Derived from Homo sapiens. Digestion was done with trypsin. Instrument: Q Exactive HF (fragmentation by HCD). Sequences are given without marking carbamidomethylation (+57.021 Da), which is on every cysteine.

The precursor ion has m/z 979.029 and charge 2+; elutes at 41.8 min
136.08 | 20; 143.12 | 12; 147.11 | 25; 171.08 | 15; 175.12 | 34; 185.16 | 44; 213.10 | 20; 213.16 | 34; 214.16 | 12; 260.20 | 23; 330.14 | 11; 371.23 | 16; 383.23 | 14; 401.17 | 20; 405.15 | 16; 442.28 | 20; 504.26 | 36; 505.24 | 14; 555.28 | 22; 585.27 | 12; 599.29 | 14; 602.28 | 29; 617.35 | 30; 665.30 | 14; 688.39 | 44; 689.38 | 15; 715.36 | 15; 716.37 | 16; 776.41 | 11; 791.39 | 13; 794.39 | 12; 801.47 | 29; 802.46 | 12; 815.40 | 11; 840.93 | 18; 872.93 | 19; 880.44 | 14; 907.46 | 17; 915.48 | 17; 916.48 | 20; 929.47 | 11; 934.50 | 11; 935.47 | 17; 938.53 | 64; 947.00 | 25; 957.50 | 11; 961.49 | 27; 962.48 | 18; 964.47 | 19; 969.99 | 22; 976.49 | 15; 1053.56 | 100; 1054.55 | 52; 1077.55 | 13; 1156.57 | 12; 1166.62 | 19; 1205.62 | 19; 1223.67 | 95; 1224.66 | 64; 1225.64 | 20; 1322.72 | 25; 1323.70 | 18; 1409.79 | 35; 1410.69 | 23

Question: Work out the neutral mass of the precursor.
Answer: 1956.043 Da, the result of (m/z minus 1.00728) times 2.

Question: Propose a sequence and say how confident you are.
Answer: VISTM[+15.9949]SVGIDHLALDEIK - secure, 99%

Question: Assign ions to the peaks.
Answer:
  1053.56 y9+
  1223.67 y11+
  938.53 y8+
  688.39 y6+
  185.16 a2+
  504.26 y4+
  1409.79 y13+
  213.16 b2+
  617.35 y5+
  801.47 y7+
  147.11 y1+
  1322.72 y12+
  260.20 y2+
  872.93 y16++
  716.37 b7-H2O+
  371.23 y3-H2O+
  383.23 b4-H2O+
  791.39 b8+
  1156.57 b11+
  929.47 y17++

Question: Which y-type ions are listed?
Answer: y1, y2, y4, y5, y6, y7, y8, y9, y11, y12, y13, y16 and y17.